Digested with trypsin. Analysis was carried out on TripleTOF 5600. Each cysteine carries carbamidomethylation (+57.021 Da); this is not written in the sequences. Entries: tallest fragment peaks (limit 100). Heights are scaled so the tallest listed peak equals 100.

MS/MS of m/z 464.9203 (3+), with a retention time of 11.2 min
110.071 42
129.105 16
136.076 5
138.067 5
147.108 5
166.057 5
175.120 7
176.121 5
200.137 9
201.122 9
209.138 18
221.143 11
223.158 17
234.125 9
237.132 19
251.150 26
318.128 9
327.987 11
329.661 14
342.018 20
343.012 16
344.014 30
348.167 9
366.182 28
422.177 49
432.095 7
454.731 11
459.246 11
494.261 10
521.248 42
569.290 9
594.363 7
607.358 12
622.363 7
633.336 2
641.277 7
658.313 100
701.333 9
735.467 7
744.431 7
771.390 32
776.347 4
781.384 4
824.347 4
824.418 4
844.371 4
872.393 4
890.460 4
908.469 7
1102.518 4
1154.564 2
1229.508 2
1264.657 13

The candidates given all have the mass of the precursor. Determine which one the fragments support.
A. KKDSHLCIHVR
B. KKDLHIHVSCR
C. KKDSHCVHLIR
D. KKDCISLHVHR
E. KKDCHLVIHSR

Option B. In terms of matched b and y ions, the counts are 3 for A, 11 for B, 3 for C, 3 for D and 3 for E.

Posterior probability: 99%
Peak labels: 110.071 immonium H, 129.105 b(2) 2+, 175.120 y(1), 223.158 internal LH-CO, 251.150 internal LH, 318.128 y(2)-NH3, 329.661 y(5) 2+, 422.177 y(3), 454.731 y(7) 2+, 459.246 precursor-NH3 3+, 521.248 y(4), 622.363 b(5), 641.277 y(5)-NH3, 658.313 y(5), 771.390 y(6), 908.469 y(7), 1264.657 y(10)